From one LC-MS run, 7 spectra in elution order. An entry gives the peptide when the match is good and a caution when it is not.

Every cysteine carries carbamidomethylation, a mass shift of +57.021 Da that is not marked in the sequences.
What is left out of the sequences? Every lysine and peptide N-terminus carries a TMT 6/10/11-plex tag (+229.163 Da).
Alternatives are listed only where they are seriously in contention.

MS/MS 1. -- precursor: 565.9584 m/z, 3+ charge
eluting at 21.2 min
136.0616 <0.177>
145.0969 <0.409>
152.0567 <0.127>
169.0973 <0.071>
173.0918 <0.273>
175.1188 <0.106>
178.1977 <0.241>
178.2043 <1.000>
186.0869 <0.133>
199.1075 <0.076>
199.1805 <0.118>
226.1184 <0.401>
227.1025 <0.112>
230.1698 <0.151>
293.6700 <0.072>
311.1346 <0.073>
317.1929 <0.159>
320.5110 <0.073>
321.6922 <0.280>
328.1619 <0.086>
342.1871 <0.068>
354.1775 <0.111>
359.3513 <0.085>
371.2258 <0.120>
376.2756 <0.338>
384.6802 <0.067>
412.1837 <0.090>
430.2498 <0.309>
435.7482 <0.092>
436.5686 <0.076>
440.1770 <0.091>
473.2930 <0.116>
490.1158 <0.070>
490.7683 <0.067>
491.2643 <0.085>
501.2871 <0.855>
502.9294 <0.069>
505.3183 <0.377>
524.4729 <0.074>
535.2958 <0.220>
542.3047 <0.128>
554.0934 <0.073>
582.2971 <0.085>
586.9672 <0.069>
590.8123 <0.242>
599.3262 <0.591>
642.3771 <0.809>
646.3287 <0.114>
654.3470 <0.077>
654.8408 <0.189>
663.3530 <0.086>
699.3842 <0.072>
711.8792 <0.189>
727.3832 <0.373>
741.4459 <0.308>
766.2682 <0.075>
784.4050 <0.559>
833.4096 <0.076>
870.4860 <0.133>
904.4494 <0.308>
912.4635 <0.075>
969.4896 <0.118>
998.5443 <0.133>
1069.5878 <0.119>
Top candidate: AEAPEGQGQGPQAAR (confidence 99%)
Molecular formula: C67[13C]4H115N22[15N]O25; Precursor mass error: -0.3 ppm; Intensity explained: 31%; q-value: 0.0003; Protein: Protein phosphatase 1, regulatory subunit 12C (Ppp1r12c, F6XWD4)
Matched peaks:
- b3, 501.2871
- y6, 599.3262
- b6, 784.4050
- b5, 727.3832
- b2, 430.2498
- y3, 317.1929
- intact tag, 230.1698
- y5, 542.3047
- b8, 969.4896
- a3, 473.2930
- int GPQA, 354.1775
- y1, 175.1188
- int PEGQ, 412.1837
- y6-NH3, 582.2971
- b7, 912.4635
- a5, 699.3842

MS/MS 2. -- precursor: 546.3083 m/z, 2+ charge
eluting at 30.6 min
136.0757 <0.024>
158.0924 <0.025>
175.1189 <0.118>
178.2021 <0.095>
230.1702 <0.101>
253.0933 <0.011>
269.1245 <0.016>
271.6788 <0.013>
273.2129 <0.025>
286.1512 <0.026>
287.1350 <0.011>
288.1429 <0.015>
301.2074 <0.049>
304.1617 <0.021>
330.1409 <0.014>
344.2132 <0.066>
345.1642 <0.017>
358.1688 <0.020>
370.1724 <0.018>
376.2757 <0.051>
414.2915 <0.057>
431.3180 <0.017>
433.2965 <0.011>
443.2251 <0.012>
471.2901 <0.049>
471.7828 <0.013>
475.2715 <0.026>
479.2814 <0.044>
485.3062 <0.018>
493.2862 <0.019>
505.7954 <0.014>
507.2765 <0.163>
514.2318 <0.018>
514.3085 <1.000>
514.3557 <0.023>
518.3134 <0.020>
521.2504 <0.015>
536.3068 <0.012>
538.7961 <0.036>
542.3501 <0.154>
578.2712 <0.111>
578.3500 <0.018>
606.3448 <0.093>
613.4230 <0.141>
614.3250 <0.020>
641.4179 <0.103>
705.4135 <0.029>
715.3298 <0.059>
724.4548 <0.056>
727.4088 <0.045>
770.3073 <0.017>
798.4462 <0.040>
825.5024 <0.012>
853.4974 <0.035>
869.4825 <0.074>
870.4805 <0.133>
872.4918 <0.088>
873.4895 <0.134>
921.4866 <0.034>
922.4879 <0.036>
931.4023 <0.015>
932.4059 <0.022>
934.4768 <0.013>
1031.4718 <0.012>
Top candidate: ALQVM(+15.99)ER (confidence 99%)
Molecular formula: C43[13C]4H83N12[15N]O14S; Precursor mass error: +1.2 ppm; Intensity explained: 53%; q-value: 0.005; Protein: Small ribosomal subunit protein mS27 (Mrps27, Q8BK72)
Matched peaks:
- precursor-CH4SO²⁺, 514.3085
- b3, 542.3501
- a4, 613.4230
- y1, 175.1189
- b4, 641.4179
- intact tag, 230.1702
- b2, 414.2915
- b5-CH4SO, 724.4548
- b1, 301.2074
- y6-CH4SO, 727.4088
- b6-CH4SO, 853.4974
- y2-H2O, 286.1512
- a1, 273.2129
- y1-NH3, 158.0924
- a3, 514.3557
- y2, 304.1617
- y5-CH4SO, 614.3250
- y2-NH3, 287.1350

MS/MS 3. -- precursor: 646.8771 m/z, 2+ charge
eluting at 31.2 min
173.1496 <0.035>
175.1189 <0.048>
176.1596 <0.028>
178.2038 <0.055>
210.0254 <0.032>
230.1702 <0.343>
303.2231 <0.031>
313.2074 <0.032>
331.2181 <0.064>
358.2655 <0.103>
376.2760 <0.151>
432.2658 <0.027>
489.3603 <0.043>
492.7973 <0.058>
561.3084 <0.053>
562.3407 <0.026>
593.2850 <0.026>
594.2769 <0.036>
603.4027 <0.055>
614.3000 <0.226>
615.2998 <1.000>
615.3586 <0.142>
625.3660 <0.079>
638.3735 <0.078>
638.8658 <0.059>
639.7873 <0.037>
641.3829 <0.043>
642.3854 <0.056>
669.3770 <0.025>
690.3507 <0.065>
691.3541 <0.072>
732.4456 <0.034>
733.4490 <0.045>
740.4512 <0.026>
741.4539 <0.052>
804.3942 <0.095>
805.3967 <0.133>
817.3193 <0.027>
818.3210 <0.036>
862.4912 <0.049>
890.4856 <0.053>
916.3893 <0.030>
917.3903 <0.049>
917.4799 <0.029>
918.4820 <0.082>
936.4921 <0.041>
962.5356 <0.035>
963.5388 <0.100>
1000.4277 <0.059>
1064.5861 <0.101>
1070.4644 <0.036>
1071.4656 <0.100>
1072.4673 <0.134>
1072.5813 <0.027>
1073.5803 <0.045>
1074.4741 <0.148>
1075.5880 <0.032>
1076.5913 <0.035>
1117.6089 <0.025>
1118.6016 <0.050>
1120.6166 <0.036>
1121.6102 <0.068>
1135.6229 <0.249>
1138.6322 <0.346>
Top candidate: TTEENIK (confidence 90%)
Molecular formula: C50[13C]8H99N11[15N]2O19; Precursor mass error: +0.6 ppm; Intensity explained: 20%; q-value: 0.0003; Protein: Hsc70-interacting protein (St13, Q99L47)
Matched peaks:
- intact tag, 230.1702
- y1, 376.2760
- y1-H2O, 358.2655
- b5, 804.3942
- b4, 690.3507
- b1, 331.2181
- y3, 603.4027
- b3, 561.3084
- y2, 489.3603
- y6, 962.5356
- y4, 732.4456
- a1, 303.2231
- b6, 917.4799
- b2, 432.2658

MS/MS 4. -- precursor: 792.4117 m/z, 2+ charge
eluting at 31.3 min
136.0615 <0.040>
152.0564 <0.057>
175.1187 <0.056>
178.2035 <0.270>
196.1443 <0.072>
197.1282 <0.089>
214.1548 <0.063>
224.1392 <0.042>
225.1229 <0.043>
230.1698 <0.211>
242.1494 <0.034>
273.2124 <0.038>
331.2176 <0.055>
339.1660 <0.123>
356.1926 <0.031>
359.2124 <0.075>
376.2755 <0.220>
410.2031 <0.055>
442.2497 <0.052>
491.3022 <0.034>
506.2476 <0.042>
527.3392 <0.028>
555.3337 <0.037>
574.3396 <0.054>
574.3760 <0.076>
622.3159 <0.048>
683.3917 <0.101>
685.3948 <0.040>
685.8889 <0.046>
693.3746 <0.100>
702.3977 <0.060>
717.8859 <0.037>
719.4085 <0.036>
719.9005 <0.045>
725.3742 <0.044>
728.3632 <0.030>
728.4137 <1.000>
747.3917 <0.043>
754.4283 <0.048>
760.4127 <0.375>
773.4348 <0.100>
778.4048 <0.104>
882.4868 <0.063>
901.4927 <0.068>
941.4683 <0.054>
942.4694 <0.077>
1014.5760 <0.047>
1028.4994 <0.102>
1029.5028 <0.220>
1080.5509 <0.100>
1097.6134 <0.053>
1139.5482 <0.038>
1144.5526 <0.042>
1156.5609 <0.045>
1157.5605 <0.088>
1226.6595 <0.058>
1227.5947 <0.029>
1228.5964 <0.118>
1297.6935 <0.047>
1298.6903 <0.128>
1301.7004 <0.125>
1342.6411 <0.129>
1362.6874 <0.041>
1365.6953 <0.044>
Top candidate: EM(+15.99)LQAQM(+15.99)DK (confidence 90%)
Molecular formula: C60[13C]8H116N14[15N]2O22S2; Precursor mass error: -0.8 ppm; Intensity explained: 29%; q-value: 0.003; Protein: Stalled ribosome sensor GCN1 (Gcn1, E9PVA8)
Matched peaks:
- precursor-CH4SO²⁺, 760.4127
- y1, 376.2755
- intact tag, 230.1698
- b4-CH4SO, 683.3917
- y5-CH4SO, 773.4348
- b1, 359.2124
- y6-CH4SO, 901.4927
- b6-CH4SO, 882.4868
- y4-CH4SO, 702.3977
- a1, 331.2176
- y3-CH4SO, 574.3396
- b2-CH4SO, 442.2497
- b5-CH4SO, 754.4283
- y7-CH4SO, 1014.5760
- b4, 747.3917
- b2, 506.2476
- b8-CH4SO, 1144.5526
- b3-CH4SO, 555.3337
- y2, 491.3022

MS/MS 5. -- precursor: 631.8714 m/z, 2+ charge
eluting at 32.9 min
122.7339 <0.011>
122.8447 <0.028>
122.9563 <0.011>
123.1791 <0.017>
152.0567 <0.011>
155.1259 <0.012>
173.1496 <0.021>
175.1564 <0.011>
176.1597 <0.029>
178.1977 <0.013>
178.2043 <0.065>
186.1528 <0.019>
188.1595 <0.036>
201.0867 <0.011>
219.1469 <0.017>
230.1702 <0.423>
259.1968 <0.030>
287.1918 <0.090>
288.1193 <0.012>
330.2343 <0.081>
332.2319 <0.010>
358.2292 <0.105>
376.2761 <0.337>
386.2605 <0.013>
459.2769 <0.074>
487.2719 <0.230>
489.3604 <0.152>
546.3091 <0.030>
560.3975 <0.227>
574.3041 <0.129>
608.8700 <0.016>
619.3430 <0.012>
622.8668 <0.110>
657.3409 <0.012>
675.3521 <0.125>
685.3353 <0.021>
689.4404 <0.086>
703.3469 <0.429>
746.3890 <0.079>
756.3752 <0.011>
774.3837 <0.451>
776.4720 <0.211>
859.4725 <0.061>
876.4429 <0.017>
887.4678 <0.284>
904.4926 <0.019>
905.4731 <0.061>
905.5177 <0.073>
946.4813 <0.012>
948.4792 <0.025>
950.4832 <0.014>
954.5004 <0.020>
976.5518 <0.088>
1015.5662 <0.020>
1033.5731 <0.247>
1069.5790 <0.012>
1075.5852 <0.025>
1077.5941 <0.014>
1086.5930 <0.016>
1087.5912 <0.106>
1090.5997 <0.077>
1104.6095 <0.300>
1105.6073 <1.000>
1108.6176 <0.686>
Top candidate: GAETDAIK (confidence 70%)
Matched peaks:
- b6, 774.3837
- b5, 703.3469
- intact tag, 230.1702
- y1, 376.2761
- b7, 887.4678
- b3, 487.2719
- y3, 560.3975
- y5, 776.4720
- y2, 489.3604
- a5, 675.3521
- precursor-H2O²⁺, 622.8668
- b2, 358.2292
- b1, 287.1918
- y7, 976.5518
- a2, 330.2343
- a6, 746.3890
- a3, 459.2769
- y6, 905.5177
- a7, 859.4725
- a1, 259.1968
- b5-H2O, 685.3353
- int TDA, 288.1193
- b6-H2O, 756.3752
- int AE, 201.0867

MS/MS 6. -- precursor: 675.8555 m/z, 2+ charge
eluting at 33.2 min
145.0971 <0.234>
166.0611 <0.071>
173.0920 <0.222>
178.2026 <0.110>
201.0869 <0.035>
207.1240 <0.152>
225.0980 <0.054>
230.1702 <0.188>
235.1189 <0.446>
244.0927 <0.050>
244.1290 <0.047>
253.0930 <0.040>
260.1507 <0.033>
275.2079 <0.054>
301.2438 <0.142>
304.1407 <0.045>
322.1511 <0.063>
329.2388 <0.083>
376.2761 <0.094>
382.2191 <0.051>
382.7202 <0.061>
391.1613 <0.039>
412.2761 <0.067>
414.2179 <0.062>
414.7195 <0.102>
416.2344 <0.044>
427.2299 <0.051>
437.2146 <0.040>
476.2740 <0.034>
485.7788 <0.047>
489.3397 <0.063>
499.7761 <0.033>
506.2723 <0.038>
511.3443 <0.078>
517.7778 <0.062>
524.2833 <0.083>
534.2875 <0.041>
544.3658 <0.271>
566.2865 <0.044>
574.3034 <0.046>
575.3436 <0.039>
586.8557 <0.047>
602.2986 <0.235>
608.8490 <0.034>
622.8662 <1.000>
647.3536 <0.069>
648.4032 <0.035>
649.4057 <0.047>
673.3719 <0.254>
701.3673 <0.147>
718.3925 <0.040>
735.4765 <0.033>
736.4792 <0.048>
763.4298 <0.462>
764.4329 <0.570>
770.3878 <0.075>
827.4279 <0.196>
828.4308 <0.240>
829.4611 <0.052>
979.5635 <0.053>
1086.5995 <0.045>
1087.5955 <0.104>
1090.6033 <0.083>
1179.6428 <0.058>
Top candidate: VM(+15.99)VHDPHSLA (confidence 90%)
Molecular formula: C56[13C]4H96N15[15N]O17S; Precursor mass error: -0.0 ppm; Intensity explained: 21%; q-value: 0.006
Matched peaks:
- b5-CH4SO, 763.4298
- b5, 827.4279
- intact tag, 230.1702
- a1, 301.2438
- y5, 524.2833
- b1, 329.2388
- b3-CH4SO, 511.3443
- b2-CH4SO, 412.2761
- b5²⁺, 414.2179
- y4, 427.2299
- b3, 575.3436
- y5-H2O, 506.2723
- b4-CH4SO, 648.4032
- b2, 476.2740

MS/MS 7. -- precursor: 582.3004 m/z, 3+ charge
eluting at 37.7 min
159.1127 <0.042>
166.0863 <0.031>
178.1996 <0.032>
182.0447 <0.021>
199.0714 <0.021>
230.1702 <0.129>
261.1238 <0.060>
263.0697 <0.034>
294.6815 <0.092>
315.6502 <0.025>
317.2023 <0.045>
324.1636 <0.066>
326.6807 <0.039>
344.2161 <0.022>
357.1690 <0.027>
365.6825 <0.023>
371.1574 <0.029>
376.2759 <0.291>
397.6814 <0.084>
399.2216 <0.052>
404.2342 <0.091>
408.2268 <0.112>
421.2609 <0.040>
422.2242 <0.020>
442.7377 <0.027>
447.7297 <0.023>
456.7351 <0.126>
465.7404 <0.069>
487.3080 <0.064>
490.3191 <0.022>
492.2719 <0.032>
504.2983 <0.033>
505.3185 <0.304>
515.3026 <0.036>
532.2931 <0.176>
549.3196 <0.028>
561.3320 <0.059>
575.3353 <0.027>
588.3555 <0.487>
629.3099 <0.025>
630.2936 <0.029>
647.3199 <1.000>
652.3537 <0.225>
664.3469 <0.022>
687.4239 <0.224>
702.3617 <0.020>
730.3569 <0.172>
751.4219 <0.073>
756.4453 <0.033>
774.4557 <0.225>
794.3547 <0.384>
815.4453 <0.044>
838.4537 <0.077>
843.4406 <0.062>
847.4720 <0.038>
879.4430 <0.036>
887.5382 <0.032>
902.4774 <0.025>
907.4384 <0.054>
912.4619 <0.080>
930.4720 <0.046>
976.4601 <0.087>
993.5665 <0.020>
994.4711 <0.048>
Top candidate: SSQDM(+15.99)LSVM(+15.99)EK (confidence 99%)
Molecular formula: C66[13C]8H127N15[15N]2O26S2; Precursor mass error: +0.3 ppm; Intensity explained: 76%; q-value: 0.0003; Protein: Plasma protease C1 inhibitor (Serping1, P97290)
Matched peaks:
- b4, 647.3199
- y3-CH4SO, 588.3555
- b5, 794.3547
- y2, 505.3185
- y1, 376.2759
- y3, 652.3537
- y5-CH4SO, 774.4557
- y4-CH4SO, 687.4239
- b3, 532.2931
- b5-CH4SO, 730.3569
- intact tag, 230.1702
- y3-CH4SO²⁺, 294.6815
- b2, 404.2342
- b7-H2O, 976.4601
- y5, 838.4537
- y4, 751.4219
- y2-H2O, 487.3080
- b6-CH4SO, 843.4406
- b6, 907.4384
- b7, 994.4711
- b7-CH4SO, 930.4720
- b1, 317.2023
- y3²⁺, 326.6807
- a6, 879.4430
- int DM(+15.99), 263.0697
- a3, 504.2983
- y6-CH4SO, 887.5382
- b4-NH3, 630.2936
- b4-H2O, 629.3099

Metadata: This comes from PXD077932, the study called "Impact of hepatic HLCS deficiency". The sample derives from Mus musculus. Study of how liver-specific loss of the biotin ligase Hlcs, which removes all biotin-dependent carboxylation, changes the liver proteome. Livers of 24 h fasted Hlcs floxed mice injected with eGFP (control) or iCre virus were pooled in one TMT 10-plex set and fractionated into 24 fractions. Recorded for this sample: run type: fraction series; material: liver; genotype: Hlcs floxed; time: 24 h fasted; tmt mix: eGFP-injected control and iCre-injected Hlcs liver knockout; fraction: 18. Proteolysis was carried out with trypsin. Precursors were fragmented using HCD; instrument: Orbitrap Fusion Lumos.